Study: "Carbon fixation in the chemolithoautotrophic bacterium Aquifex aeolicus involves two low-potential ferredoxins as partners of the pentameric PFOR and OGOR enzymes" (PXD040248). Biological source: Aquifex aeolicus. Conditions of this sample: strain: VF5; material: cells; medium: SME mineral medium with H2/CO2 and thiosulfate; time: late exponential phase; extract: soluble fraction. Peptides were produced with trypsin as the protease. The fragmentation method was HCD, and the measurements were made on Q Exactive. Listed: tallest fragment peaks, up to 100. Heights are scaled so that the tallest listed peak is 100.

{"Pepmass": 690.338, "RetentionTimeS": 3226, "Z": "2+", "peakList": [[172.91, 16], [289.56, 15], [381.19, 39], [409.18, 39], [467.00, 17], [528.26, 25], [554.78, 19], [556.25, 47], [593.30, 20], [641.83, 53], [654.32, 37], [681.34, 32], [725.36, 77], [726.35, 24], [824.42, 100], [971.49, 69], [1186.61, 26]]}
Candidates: {"VGDHFVAGTTYGR": "90%"}
Elemental formula: C61H90N18O19
Share of listed intensity explained: 72%
Cleavages seen: 5 of 12
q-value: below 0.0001
From protein: Translation initiation factor IF-2 (infB, O67825)
Protein positions: 511-523
Species: Aquifex aeolicus
Measured neutral mass: 1378.661 Da
Identified fragments: 409.18 -> b4; 528.26 -> a5; 554.78 -> y10++; 556.25 -> b5; 654.32 -> y6; 681.34 -> prec-H2O++; 725.36 -> y7; 726.35 -> b7; 824.42 -> y8; 971.49 -> y9